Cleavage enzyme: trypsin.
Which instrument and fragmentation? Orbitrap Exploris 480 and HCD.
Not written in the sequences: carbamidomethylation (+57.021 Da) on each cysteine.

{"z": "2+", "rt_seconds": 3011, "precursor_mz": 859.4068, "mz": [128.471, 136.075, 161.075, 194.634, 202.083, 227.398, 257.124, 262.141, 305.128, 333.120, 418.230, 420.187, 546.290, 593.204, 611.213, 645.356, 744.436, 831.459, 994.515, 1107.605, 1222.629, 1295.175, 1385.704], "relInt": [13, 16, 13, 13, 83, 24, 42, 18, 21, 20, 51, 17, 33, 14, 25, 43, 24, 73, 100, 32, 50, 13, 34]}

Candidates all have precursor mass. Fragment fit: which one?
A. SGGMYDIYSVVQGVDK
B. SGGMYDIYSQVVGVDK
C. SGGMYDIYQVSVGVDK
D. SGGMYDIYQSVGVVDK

Choose A, SGGMYDIYSVVQGVDK. Matches among the b and y ions: 13 for A, 11 for B, 10 for C and 9 for D.

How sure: confident
Ions assigned:
- 136.08: Y immonium
- 202.08: b3
- 262.14: y2
- 305.13: a4
- 333.12: b4
- 418.23: y4
- 546.29: y5
- 593.20: b6-H2O
- 611.21: b6
- 645.36: y6
- 744.44: y7
- 831.46: y8
- 994.52: y9
- 1107.61: y10
- 1222.63: y11
- 1385.70: y12